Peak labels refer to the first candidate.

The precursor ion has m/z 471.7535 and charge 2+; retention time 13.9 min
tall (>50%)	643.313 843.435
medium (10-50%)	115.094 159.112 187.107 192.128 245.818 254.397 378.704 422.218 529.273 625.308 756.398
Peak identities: y5 at 529.273, y6 +N at 643.313, y7 +I at 756.398, y7++ at 378.704, y8 +S at 843.435, y8++ at 422.218, b2 +VS at 187.107, y6-H2O at 625.308, a2 at 159.112
Sequences that fit:
1) VSINTSGHK (prob. 0.99)
PTMs: none | Precursor error: -0.6 ppm | Backbone bonds with an ion: 4 of 8 | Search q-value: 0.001 | Measured neutral mass: 941.492 Da | Specificity: one end was not made by the enzyme

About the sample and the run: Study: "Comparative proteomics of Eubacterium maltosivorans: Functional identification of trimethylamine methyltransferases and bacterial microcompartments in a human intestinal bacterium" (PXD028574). The material is from Eubacterium maltosivorans. Sample conditions: material: cells; medium: basal medium with 2.5 g/L peptone and 2.5 g/L yeast extract; treatment: choline; dose: 20 mM; time: late exponential phase. The protease here was trypsin. Acquisition details: instrument Orbitrap Exploris 480, fragmentation HCD.